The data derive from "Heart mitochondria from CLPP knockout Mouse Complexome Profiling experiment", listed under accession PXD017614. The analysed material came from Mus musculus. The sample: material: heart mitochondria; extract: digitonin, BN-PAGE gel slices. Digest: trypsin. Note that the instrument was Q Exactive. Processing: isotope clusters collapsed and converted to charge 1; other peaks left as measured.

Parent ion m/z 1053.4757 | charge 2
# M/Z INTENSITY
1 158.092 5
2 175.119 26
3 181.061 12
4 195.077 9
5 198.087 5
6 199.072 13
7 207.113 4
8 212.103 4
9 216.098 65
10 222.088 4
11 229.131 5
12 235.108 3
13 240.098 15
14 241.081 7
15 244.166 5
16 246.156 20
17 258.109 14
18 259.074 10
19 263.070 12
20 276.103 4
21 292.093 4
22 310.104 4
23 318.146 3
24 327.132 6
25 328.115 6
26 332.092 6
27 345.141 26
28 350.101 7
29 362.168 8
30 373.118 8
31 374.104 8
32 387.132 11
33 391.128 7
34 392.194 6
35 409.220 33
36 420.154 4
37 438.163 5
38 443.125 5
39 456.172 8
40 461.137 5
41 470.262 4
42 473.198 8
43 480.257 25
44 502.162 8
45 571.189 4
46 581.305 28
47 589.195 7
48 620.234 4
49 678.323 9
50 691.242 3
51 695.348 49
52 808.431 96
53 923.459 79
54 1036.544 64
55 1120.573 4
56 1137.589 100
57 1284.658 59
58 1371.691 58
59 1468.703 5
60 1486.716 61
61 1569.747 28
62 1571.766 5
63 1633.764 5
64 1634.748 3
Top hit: SQEQM(+15.99)DSFTLDINTAYAR (99%)
Modifications: oxidation on M5; Share of listed intensity explained: 87%; Backbone bonds with an ion: 16 of 17; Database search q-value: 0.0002; Organism: Mus musculus; Measured neutral mass: 2104.937 Da; Order taken from the database: S1-Q2
What each peak is: 175.119 [y1], 246.156 [y2], 409.220 [y3], 480.257 [y4], 581.305 [y5], 695.348 [y6], 808.431 [y7], 923.459 [y8], 1036.544 [y9], 1137.589 [y10], 1284.658 [y11], 1371.691 [y12], 1486.716 [y13], 1633.764 [y14], 216.098 [b2], 345.141 [b3], 473.198 [b4], 620.234 [b5], 158.092 [y1-NH3], 229.131 [y2-NH3], 392.194 [y3-NH3], 678.323 [y6-NH3], 1120.573 [y10-NH3], 1468.703 [y13-H2O], 1569.747 [y14-CH4SO], 198.087 [b2-H2O], 199.072 [b2-NH3], 327.132 [b3-H2O], 328.115 [b3-NH3], 456.172 [b4-NH3], 207.113 [internal SF-CO], 235.108 [internal SF], 240.098 [internal QE-H2O], 258.109 [internal QE], 263.070 [internal M(+15.99)D], 276.103 [internal QM(+15.99)], 332.092 [internal M(+15.99)DS-H2O], 350.101 [internal M(+15.99)DS], 391.128 [internal QM(+15.99)D]